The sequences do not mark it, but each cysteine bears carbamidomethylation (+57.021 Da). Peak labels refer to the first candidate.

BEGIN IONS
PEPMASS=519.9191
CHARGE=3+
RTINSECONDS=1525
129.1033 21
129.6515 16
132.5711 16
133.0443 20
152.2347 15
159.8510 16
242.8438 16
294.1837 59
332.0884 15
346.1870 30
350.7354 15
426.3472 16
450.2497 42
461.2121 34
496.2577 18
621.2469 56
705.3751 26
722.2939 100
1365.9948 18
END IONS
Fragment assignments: y3 +NGR = 346.1870, y4 +D = 461.2121, y5 +C = 621.2469, y6 +T = 722.2939, b4 = 450.2497, b7-H2O = 705.3751, immonium C(cam) = 133.0443
Top hit: NVHVATTITCDNGR (0.90)
Mods: only the fixed ones; Monoisotopic mass: 1556.7365 Da; Mass error: -0.7 ppm; Intensity explained: 56%; Backbone bonds with an ion: 5 of 13; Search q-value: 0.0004; Species: Trichoplusia ni; Order not shown by the fragments: N1-V4, A5-I8, N12-R14

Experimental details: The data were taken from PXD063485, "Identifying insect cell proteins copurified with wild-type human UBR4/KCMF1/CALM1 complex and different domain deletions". Origin (species): Trichoplusia ni. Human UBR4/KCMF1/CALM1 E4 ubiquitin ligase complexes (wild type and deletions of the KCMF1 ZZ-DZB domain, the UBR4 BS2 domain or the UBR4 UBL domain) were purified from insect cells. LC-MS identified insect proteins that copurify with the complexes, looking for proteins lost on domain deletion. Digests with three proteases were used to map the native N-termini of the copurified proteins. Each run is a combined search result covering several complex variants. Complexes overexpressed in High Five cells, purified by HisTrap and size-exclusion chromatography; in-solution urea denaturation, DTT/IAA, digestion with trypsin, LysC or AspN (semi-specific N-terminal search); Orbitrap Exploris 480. Digestion protease: trypsin. The spectra come from Orbitrap Exploris 480, and fragmentation was by HCD.